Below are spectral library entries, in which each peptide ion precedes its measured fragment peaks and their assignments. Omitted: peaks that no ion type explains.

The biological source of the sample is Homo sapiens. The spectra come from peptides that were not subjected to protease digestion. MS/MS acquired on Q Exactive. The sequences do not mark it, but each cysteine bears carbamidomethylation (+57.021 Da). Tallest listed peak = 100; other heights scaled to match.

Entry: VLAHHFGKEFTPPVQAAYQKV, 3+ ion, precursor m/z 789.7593
110.071 | 6% = imm(H)
120.081 | 4% = imm(F)
136.075 | 9% = imm(Y)
171.112 | 7% = int TP-CO
185.164 | 8% = a2
199.107 | 4% = int TP
213.159 | 6% = b2
246.181 | 11% = y2
292.128 | 3% = int YQ
421.255 | 4% = b4
422.239 | 4% = int PPVQ
530.319 | 3% = a5
558.313 | 7% = b5
564.313 | 4% = int PPVQAA
679.378 | 3% = y6
705.383 | 6% = b6
890.498 | 4% = b8
1001.532 | 15% = b9-H2O
1003.554 | 18% = y9
1019.540 | 4% = b9
1083.583 | 9% = y10-NH3
1100.608 | 100% = y10
1138.619 | 4% = a10
1166.605 | 9% = b10
1201.653 | 5% = y11
1239.664 | 6% = a11
1249.645 | 28% = b11-H2O
1267.656 | 40% = b11
1346.697 | 8% = b12-H2O
1364.710 | 7% = b12
1560.817 | 5% = b14
1688.881 | 4% = b15
1759.922 | 6% = b16
1812.956 | 4% = b17-H2O
1830.966 | 15% = b17
1947.004 | 9% = y17
2084.052 | 4% = y18
2104.068 | 4% = b19-H2O
2122.080 | 8% = b19
2155.119 | 3% = y19
2367.256 | 42% = precursor
Probability correct: 99%